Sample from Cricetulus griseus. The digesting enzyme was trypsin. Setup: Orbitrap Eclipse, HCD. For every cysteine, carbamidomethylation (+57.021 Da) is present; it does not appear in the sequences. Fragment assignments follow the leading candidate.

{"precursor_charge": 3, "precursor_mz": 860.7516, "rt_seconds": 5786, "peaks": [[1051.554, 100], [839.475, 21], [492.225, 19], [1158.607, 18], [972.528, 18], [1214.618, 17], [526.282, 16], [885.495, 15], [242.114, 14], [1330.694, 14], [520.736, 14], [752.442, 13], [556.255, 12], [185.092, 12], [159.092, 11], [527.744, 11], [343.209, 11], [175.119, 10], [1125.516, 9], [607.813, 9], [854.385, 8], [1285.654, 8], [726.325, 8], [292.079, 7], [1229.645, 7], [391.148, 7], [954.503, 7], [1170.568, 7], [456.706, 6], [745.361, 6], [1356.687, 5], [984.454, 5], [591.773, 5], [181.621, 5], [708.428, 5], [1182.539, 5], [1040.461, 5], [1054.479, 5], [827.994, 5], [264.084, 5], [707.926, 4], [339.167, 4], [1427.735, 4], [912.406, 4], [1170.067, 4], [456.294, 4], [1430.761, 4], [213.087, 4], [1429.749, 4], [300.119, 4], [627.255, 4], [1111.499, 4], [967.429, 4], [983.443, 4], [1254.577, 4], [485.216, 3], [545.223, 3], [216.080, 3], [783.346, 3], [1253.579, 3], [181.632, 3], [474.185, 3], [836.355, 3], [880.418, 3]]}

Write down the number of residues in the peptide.
26 residues in total.

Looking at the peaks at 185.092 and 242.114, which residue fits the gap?
A gap of 57.022 fits glycine (G), residue mass 57.021.

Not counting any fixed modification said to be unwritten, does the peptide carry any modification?
Yes: acetylation on the N-terminus.

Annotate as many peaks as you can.
159.092 is Imm-W, 175.119 is y(1), 185.092 is b(2), 213.087 is internal-PD, 242.114 is b(3), 300.119 is internal-PDS, 339.167 is b(4), 343.209 is y(3), 456.294 is y(4), 526.282 is y(10)^2, 607.813 is y(11)^2, 752.442 is y(7), 839.475 is y(8), 954.503 is y(9), 967.429 is b(11), 1051.554 is y(10), 1170.067 is y(23)^2, 1170.568 is y(23)^2 isotope, 1214.618 is y(11), 1285.654 is y(12), 1356.687 is y(13), 1427.735 is y(14)

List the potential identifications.
1) [Acetyl]-AAGPPCSGAGVWAAAYPDSPAQLPAR | 0.99

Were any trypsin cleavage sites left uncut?
No site was missed.